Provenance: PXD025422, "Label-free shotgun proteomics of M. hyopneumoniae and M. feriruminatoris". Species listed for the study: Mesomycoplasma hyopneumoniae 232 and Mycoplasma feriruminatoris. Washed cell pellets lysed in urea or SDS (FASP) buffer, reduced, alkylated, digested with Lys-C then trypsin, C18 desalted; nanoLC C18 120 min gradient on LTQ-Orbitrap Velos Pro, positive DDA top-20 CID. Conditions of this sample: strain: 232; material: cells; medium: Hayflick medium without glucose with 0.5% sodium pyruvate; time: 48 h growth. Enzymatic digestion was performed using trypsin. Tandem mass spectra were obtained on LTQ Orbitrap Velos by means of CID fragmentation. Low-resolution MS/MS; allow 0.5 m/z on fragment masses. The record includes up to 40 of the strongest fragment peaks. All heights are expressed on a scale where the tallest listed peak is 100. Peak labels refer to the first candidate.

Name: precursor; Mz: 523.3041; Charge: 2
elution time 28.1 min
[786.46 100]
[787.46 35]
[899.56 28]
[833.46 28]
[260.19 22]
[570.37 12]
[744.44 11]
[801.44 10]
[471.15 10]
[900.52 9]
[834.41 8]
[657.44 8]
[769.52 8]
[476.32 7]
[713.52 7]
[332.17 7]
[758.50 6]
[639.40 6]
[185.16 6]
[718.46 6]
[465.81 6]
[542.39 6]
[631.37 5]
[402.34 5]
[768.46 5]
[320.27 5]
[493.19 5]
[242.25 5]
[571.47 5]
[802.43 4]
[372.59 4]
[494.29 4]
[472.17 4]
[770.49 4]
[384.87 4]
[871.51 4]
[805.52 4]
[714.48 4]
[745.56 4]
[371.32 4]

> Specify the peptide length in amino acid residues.
9 residues in total.

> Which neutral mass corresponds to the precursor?
Result 1044.594 Da; calc: (m/z − 1.00728) × 2.

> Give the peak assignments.
y2 (260.19), y3-H2O (371.32), b4 (471.15), y4 (476.32), a5 (542.39), b5 (570.37), b5 isotope (571.47), b6-H2O (639.40), b6 (657.44), b7-H2O (768.46), b7-NH3 (769.52), b7-NH3 isotope (770.49), b7 (786.46), b7 isotope (787.46), b8 (899.56), b8 isotope (900.52)

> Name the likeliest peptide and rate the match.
{"RISNVSEIK": 0.98}

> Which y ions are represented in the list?
y2 and y4.

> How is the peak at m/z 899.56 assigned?
The identity of the m/z 899.56 peak is b8: the first 8 residues (RISNVSEI), charge 1+.

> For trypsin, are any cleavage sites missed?
Uncut after R1; total 1.

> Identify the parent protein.
Translation initiation factor IF-2 (infB, Q5ZZV6, Mesomycoplasma hyopneumoniae), residues 7 to 15.